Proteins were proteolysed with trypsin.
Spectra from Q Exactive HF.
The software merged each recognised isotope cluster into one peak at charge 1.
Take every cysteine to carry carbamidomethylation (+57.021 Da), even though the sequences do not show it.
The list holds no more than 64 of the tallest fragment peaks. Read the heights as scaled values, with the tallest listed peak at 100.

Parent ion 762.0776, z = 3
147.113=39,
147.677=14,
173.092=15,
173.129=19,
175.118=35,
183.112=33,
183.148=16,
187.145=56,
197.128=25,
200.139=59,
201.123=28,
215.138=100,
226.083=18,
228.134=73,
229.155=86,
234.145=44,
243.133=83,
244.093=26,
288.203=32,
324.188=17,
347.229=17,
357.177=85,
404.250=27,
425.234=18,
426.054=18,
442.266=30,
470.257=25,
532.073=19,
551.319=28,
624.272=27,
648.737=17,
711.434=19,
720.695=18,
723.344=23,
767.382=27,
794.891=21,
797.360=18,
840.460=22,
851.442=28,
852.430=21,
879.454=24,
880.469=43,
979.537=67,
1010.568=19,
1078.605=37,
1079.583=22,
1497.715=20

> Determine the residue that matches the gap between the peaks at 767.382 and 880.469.
Difference 113.087, in line with leucine or isoleucine (L/I) (residue mass 113.084).

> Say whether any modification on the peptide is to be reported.
The answer is no.

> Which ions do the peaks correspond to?
147.113 = y1 +K, 234.145 = y2 +S, 347.229 = y3 +L, 404.250 = y4 +G, 551.319 = y5 +F, 767.382 = y7 +TD, 880.469 = y8 +L, 979.537 = y9 +V, 1078.605 = y10 +V, 794.891 = y15 2+, 851.442 = y16 2+ +L, 243.133 = b2 +LE, 357.177 = b3 +N, 470.257 = b4 +I, 215.138 = a2, 442.266 = a4, 173.129 = int(LS-CO), 183.112 = int(LS-H2O), 200.139 = int(NI-CO), 201.123 = int(LS), 226.083 = int(EN-H2O), 228.134 = int(NI), 244.093 = int(EN)

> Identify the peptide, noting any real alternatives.
LENILLDSNGHVVLTDFGLSK
Confidence: 0.99
Close rivals: none close

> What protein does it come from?
Ribosomal protein S6 kinase alpha-5 (RPS6KA5, O75582), residues 180 to 200.